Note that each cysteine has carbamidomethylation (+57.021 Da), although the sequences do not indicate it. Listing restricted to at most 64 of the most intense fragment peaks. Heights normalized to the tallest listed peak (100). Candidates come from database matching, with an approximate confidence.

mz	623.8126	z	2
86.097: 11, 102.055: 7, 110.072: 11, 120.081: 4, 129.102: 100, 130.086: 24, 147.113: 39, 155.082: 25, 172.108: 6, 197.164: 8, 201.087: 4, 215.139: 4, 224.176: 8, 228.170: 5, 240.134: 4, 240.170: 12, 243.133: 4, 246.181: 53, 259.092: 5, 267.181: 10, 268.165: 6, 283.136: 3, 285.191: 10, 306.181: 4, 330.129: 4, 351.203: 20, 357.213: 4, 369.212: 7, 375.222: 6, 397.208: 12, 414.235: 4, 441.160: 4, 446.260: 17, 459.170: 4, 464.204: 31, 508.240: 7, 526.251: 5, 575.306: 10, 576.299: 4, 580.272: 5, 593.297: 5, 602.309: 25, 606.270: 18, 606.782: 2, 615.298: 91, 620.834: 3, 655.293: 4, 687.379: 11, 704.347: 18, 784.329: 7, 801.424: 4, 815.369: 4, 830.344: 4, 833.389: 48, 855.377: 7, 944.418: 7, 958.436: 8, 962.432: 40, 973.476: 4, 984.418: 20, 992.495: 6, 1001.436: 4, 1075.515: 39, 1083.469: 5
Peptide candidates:
1) [Carbamyl]-KLEEEEAEVK	confident
Mods: carbamylation on the N-terminus; Calculated mass: 1245.6089 Da; Cleavages seen: 9 of 9; Protein's organism: Homo sapiens; Stretches of unproven order: none
Labelled peaks: 86.097 immonium L/I, 102.055 immonium E, 129.102 y1-H2O, 130.086 y1-NH3, 147.113 y1, 172.108 b1, 201.087 internal EA, 215.139 internal LE-CO, 228.170 y2-H2O, 243.133 internal LE, 246.181 y2, 259.092 internal EE, 267.181 b2-H2O, 268.165 b2-NH3, 285.191 b2, 330.129 internal EEA, 357.213 y3-H2O, 375.222 y3, 397.208 b3-NH3, 414.235 b3, 446.260 y4, 459.170 internal EEEA, 526.251 b4-NH3, 575.306 y5, 615.298 precursor-NH3^2, 655.293 b5-NH3, 704.347 y6, 784.329 b6-NH3, 833.389 y7, 855.377 b7-NH3, 944.418 y8-H2O, 962.432 y8, 984.418 b8-NH3, 1001.436 b8, 1075.515 y9

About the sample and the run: The sample was sourced from Homo sapiens. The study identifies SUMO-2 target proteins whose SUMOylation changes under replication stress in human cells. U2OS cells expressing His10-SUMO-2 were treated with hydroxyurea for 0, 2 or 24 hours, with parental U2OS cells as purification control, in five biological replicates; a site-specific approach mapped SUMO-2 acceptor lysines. Recorded for this sample: strain: U2OS; treatment: untreated; time: 0 h; extract: His10-SUMO-2 conjugate purification (denaturing). Protein digestion was performed with trypsin. For these spectra the fragmentation method was HCD.